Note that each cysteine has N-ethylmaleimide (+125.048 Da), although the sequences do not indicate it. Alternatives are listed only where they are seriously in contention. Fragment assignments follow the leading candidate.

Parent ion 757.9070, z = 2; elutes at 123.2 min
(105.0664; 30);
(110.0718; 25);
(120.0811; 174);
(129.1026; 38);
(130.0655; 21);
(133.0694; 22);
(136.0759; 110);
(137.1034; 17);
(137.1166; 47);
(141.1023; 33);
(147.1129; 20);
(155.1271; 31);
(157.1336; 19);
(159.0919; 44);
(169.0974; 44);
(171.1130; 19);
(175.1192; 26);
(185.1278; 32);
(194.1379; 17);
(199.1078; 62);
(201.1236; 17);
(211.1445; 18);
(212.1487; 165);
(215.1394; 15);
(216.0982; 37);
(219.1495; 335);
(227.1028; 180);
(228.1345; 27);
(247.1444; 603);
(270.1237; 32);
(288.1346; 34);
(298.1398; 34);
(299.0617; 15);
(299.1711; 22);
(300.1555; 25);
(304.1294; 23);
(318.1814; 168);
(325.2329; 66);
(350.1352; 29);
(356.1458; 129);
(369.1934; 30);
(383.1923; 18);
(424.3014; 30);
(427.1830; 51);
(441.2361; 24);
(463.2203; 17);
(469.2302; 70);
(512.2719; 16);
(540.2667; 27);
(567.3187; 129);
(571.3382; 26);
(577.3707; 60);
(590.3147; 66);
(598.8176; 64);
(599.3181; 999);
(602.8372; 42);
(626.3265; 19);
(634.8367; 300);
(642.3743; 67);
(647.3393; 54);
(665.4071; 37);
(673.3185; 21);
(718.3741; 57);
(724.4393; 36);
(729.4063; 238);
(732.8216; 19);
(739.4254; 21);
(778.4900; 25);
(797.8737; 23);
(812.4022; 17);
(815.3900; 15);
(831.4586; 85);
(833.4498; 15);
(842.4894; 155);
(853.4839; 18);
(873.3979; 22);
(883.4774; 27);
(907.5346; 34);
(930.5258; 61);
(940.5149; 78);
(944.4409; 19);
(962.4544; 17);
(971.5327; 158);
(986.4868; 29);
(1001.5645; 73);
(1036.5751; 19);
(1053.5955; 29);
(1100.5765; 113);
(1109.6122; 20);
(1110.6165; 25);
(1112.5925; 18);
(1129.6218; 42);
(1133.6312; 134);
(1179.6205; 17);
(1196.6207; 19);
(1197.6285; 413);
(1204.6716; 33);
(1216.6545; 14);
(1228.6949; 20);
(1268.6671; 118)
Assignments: 155.13 is y1, 212.15 is y2, 325.23 is y3, 424.30 is y4, 571.34 is y5, 642.37 is y6, 729.41 is y7, 842.49 is y8, 971.53 is y9, 1100.58 is y10, 1197.63 is y11, 599.32 is y11²⁺, 1268.67 is y12, 634.84 is y12²⁺, 247.14 is b2, 318.18 is b3, 673.32 is b6, 137.12 is y1-H2O, 194.14 is y2-H2O, 665.41 is y7-CH4SO, 778.49 is y8-CH4SO, 907.53 is y9-CH4SO, 1036.58 is y10-CH4SO, 1133.63 is y11-CH4SO, 1179.62 is y11-H2O, 567.32 is y11-CH4SO²⁺, 590.31 is y11-H2O²⁺, 1204.67 is y12-CH4SO, 602.84 is y12-CH4SO²⁺, 626.33 is y12-NH3²⁺, 219.15 is a2, 141.10 is AP-CO internal, 169.10 is AP internal, 171.11 is LG internal, 199.11 is PE-CO internal, 201.12 is IS internal, 227.10 is PE internal, 298.14 is APE internal, 356.15 is PEE internal, 427.18 is APEE internal, 469.23 is PEEI internal, 120.08 is immonium F
Peptide call: VFAPEEISAM(+15.99)VLGK(+8.01)
How sure: firm
Chemical formula: C62[13C]6H111N13[15N]2O21S
Precursor mass error: +3.5 ppm
Explained intensity: 75%
Cleavages seen: 12 of 13
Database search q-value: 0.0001
Taxon: Drosophila melanogaster
Order taken from the database: V1-F2

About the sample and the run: The biological source of the sample is Drosophila melanogaster. Cleaved with trypsin. Instrument and fragmentation method: Q Exactive Plus, HCD.